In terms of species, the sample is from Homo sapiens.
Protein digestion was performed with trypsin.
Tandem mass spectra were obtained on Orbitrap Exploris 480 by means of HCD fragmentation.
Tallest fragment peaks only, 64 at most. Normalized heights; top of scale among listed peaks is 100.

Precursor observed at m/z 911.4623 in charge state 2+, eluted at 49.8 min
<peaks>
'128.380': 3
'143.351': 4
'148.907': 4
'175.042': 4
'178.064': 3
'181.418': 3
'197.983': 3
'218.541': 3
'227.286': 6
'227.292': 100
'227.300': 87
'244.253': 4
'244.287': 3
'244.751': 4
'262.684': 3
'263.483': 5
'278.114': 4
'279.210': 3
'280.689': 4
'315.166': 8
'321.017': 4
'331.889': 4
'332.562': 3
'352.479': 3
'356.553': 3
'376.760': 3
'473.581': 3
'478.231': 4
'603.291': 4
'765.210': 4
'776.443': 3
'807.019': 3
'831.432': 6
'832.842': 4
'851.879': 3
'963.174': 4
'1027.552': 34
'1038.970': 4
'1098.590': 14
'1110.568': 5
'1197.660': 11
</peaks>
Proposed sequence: SINYM[Oxidation]VAPVTGNDVGIR
Certainty: 90%
Molecular formula: C78H128N22O26S; Calculated mass: 1820.9091 Da; Matched intensity: 20%; Backbone bonds with an ion: 6 of 16; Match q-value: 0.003; Taxon: Homo sapiens; Neutral mass: 1820.910 Da; Residues the ladder does not order: S1-N3, P8-V9, T10-R17
Matched peaks:
<peaks>
'128.380': 3 "?"
'143.351': 4 "?"
'148.907': 4 "?"
'175.042': 4 "?"
'178.064': 3 "?"
'181.418': 3 "?"
'197.983': 3 "?"
'218.541': 3 "?"
'227.286': 6 "?"
'227.292': 100 "?"
'227.300': 87 "?"
'244.253': 4 "?"
'244.287': 3 "?"
'244.751': 4 "?"
'262.684': 3 "?"
'263.483': 5 "?"
'278.114': 4 "?"
'279.210': 3 "?"
'280.689': 4 "?"
'315.166': 8 "b3"
'321.017': 4 "?"
'331.889': 4 "?"
'332.562': 3 "?"
'352.479': 3 "?"
'356.553': 3 "?"
'376.760': 3 "?"
'473.581': 3 "?"
'478.231': 4 "b4"
'603.291': 4 "?"
'765.210': 4 "?"
'776.443': 3 "?"
'807.019': 3 "?"
'831.432': 6 "y8"
'832.842': 4 "?"
'851.879': 3 "?"
'963.174': 4 "?"
'1027.552': 34 "y10"
'1038.970': 4 "?"
'1098.590': 14 "y11"
'1110.568': 5 "?"
'1197.660': 11 "y12"
</peaks>